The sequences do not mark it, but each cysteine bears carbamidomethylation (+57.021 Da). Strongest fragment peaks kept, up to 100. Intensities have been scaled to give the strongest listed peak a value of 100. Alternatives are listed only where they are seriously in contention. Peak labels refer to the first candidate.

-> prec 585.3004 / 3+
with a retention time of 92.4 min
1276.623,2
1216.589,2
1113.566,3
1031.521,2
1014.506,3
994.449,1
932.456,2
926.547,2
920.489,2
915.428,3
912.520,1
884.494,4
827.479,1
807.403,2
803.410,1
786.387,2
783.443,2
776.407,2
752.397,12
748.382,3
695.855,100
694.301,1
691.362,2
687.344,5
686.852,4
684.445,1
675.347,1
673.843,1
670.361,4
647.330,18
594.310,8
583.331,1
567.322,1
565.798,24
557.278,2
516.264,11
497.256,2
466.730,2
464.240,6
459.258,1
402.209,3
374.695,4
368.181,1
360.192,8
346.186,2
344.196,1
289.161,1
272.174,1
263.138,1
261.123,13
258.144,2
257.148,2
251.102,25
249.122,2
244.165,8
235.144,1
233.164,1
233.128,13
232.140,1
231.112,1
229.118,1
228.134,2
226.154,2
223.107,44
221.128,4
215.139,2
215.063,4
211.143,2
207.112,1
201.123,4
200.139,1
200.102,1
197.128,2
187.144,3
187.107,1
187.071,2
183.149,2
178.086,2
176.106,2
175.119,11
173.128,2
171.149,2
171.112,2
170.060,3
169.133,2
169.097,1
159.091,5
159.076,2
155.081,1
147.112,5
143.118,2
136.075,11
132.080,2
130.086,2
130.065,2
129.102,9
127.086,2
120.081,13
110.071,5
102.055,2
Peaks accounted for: 175.119 -> y_1, 675.347 -> y_6, 803.410 -> y_7, 402.209 -> y_7^2, 932.456 -> y_8, 466.730 -> y_8^2, 1031.521 -> y_9, 516.264 -> y_9^2, 565.798 -> y_10^2, 647.330 -> y_11^2, 695.855 -> y_12^2, 464.240 -> y_12^3, 752.397 -> y_13^2, 251.102 -> b_2, 557.278 -> y_5-17, 786.387 -> y_7-17, 915.428 -> y_8-17, 1113.566 -> y_10-17, 1276.623 -> y_11-17, 686.852 -> y_12-18^2, 687.344 -> y_12-17^2, 223.107 -> a_2, 159.076 -> int. TG, 183.149 -> int. IP-28, 187.071 -> int. GE, 201.123 -> int. VE-28, 211.143 -> int. IP, 229.118 -> int. VE, 233.128 -> int. PY-28, 235.144 -> int. YV-28, 261.123 -> int. PY, 263.138 -> int. YV, 360.192 -> int. PYV, 459.258 -> int. PYVV, 102.055 -> immonium E, 136.075 -> immonium Y
Plausible peptides:
  SYIPYVVEQTGRGER [0.99]
Modified residues: none
Monoisotopic mass: 1752.8795 Da
Explained intensity: 68%
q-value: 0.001
Observed mass: 1752.879 Da
Order not shown by the fragments: S1-Y2, T10-E14

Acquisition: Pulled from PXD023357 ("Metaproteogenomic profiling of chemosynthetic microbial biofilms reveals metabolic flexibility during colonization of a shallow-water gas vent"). The sample: organism: microbial mat metagenome (Epsilon- and Gammaproteobacteria); material: filamentous microbial biofilm; setting: shallow-water marine gas vent, about 3 m depth; extract: total protein, Laemmli buffer and urea, in-gel trypsin digest; method: label-free nanoLC-MS/MS, C18, Q Exactive HF, data-dependent acquisition. Protease used: trypsin.